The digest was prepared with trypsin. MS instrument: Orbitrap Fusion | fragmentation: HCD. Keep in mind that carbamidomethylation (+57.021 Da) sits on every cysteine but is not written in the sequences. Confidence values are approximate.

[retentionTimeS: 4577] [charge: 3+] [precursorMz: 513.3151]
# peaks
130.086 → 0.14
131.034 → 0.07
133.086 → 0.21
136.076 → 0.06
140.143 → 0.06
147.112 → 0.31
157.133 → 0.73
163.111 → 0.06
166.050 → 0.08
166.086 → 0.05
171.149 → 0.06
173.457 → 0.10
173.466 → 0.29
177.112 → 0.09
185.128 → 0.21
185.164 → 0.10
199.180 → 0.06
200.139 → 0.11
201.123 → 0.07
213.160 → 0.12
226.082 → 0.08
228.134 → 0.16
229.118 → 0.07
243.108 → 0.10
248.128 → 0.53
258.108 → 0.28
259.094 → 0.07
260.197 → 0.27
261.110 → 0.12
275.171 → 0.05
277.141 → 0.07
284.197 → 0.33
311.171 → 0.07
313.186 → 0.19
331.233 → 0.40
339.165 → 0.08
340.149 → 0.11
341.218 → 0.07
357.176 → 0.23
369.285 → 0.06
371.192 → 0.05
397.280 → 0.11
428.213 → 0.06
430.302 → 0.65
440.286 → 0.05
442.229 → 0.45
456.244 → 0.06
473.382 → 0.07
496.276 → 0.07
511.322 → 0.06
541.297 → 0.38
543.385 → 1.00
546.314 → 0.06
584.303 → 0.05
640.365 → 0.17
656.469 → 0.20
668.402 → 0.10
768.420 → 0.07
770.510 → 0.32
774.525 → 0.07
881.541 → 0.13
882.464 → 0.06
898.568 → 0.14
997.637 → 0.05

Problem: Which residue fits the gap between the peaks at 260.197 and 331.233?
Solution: Gap 71.036: alanine (A), residue mass 71.037.

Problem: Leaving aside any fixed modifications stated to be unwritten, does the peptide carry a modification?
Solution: No, none to report.

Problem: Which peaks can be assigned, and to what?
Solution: {"147.112": "y1", "260.197": "y2", "331.233": "y3", "430.302": "y4", "543.385": "y5", "656.469": "y6", "770.510": "y7", "898.568": "y8", "997.637": "y9", "185.128": "b2", "313.186": "b3", "442.229": "b4", "541.297": "b5", "640.365": "b6", "768.420": "b7", "882.464": "b8", "130.086": "y1-NH3", "881.541": "y8-NH3", "668.402": "y12-H2O^2", "157.133": "a2", "185.164": "int. IV-CO", "200.139": "int. VQ-CO", "201.123": "int. EV-CO", "213.160": "int. IV", "228.134": "int. VQ", "229.118": "int. EV", "243.108": "int. QN", "258.108": "int. QE", "284.197": "int. IVA", "339.165": "int. QEV-H2O", "341.218": "int. NII", "357.176": "int. QEV", "371.192": "int. IQE", "397.280": "int. IIVA", "440.286": "int. NIIV", "456.244": "int. QEVV"}

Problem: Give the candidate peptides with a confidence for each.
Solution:
- AIQEVVQNIIVAIK (confident)

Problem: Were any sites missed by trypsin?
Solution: The peptide contains none.